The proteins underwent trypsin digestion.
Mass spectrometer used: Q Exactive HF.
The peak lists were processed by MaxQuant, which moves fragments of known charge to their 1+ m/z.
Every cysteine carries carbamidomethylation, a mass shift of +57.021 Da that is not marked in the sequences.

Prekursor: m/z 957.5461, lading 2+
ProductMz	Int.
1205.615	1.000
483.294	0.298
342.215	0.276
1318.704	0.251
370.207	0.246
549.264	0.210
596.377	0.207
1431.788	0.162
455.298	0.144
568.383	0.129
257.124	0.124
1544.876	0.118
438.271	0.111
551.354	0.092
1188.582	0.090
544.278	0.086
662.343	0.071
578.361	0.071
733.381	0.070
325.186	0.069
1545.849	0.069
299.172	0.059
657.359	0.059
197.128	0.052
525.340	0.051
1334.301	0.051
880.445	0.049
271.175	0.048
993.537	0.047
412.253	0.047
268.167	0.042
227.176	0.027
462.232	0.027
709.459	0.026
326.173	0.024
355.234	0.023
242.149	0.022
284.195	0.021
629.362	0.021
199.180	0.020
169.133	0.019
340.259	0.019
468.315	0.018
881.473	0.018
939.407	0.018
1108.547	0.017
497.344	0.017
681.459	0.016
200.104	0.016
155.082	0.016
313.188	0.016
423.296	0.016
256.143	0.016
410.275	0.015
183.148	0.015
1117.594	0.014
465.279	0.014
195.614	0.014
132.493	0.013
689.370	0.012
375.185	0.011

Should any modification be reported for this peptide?
No modifications to list.

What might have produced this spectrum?
AGAGIILIPDIFAISNNSK
Est. probability: 90%

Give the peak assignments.
199.180 internal II-CO | 200.104 b3 | 227.176 internal II | 242.149 internal AGI | 257.124 b4 | 284.195 internal GII | 299.172 internal GAGI | 326.173 internal IPD | 340.259 internal IIL | 342.215 a5 | 355.234 internal AGII | 370.207 b5 | 455.298 a6 | 462.232 y4 | 465.279 b6-H2O | 483.294 b6 | 544.278 internal PDIFA | 549.264 y5 | 568.383 a7 | 578.361 b7-H2O | 596.377 b7 | 657.359 internal PDIFAI | 662.343 y6 | 709.459 b8 | 733.381 y7 | 880.445 y8 | 993.537 y9 | 1108.547 y10 | 1188.582 y11-NH3 | 1205.615 y11 | 1318.704 y12 | 1431.788 y13 | 1544.876 y14

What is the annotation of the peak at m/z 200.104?
The ion observed at m/z 200.104 is b3. It represents the first 3 residues (AGA), charge 1+.

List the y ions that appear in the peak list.
y4, y5, y6, y7, y8, y9, y10, y11, y12, y13 and y14.

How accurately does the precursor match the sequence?
Calculation gives m/z 957.5384, hence an error of +8.1 ppm.

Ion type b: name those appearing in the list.
b3, b4, b5, b6, b7 and b8.